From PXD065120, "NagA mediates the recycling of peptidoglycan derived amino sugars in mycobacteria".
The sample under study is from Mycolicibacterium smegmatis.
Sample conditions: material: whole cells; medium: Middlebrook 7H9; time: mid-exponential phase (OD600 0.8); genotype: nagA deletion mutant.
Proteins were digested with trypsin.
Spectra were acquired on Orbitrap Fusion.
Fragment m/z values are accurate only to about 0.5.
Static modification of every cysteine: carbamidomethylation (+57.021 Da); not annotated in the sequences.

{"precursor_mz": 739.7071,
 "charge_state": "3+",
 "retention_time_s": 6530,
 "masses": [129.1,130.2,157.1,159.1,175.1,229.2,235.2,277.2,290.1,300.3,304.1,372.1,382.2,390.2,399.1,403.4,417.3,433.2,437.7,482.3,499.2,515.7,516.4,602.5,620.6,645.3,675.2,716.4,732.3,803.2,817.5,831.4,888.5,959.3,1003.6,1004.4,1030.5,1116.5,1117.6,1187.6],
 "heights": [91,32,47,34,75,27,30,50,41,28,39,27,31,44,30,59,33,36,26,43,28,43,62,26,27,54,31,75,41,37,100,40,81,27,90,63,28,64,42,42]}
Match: GVM[Oxidation]ELEGVQAALDATAELLDR, probability 99%
Modifications: oxidation on M3
Chemical formula: C93H157N25O35S
Precursor mass error: +0.0 ppm
Backbone bonds with an ion: 18 of 20
Protein: Isochorismatase hydrolase (MSMEG_4976, A0R239)
Measured neutral mass: 2216.099 Da
Fragment ions: 129.1 (a_2+), 157.1 (b_2+), 175.1 (y_1+), 290.1 (y_2+), 304.1 (b_3+), 403.4 (y_3+), 433.2 (b_4+), 499.2 (y_4-NH3+), 515.7 (b_10++), 516.4 (y_4+), 645.3 (y_5+), 675.2 (b_6+), 716.4 (y_6+), 732.3 (b_7+), 817.5 (y_7+), 831.4 (b_8+), 888.5 (y_8+), 959.3 (b_9+), 1003.6 (y_9+), 1004.4 (y_9+ isotope), 1030.5 (b_10+), 1116.5 (y_10+), 1117.6 (y_10+ isotope), 1187.6 (y_11+)